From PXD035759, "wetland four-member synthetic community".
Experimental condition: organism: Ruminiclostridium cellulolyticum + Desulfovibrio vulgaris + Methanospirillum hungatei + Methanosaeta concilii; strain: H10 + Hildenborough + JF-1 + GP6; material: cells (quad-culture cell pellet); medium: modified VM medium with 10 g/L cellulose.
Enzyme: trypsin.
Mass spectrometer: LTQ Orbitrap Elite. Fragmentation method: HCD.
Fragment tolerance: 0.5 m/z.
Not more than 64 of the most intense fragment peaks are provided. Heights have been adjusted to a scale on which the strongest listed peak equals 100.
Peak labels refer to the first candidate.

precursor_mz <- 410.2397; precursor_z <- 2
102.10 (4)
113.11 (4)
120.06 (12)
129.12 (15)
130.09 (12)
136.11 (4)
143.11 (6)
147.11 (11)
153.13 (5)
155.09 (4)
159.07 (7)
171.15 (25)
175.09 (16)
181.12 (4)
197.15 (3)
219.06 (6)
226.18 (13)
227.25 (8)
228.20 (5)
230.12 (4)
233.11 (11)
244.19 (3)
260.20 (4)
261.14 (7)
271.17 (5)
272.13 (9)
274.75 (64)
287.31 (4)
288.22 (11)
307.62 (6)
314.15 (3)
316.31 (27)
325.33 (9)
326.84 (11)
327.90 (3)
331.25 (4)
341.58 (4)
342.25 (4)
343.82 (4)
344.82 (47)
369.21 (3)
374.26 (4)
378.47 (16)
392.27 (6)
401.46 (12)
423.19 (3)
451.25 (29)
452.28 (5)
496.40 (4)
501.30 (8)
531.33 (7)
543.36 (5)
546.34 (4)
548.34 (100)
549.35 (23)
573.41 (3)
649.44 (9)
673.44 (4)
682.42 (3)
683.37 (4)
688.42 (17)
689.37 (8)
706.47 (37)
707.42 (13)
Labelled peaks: 175.09 -> y1 +R; 288.22 -> y2 +I; 451.25 -> y3 +Y; 548.34 -> y4 +P; 274.75 -> y4^2; 649.44 -> y5 +T; 325.33 -> y5^2; 706.47 -> y6 +G; 171.15 -> b2 +LG; 272.13 -> b3 +T; 369.21 -> b4 +P; 271.17 -> y2-17; 531.33 -> y4-17; 316.31 -> y5-18^2; 688.42 -> y6-18; 344.82 -> y6-18^2; 153.13 -> b2-18; 143.11 -> a2; 244.19 -> a3; 401.46 -> prec-18^2; 136.11 -> imm Y; 452.28 -> y3 iso1; 549.35 -> y4 iso1; 707.42 -> y6 iso1
Suggested sequence: LGTPYIR
Confidence: high
Precursor error: -0.2 ppm
Matched intensity: 66%
Cleavages seen: 6 of 6
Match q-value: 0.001
Observed mass: 818.465 Da
Order taken from the database: none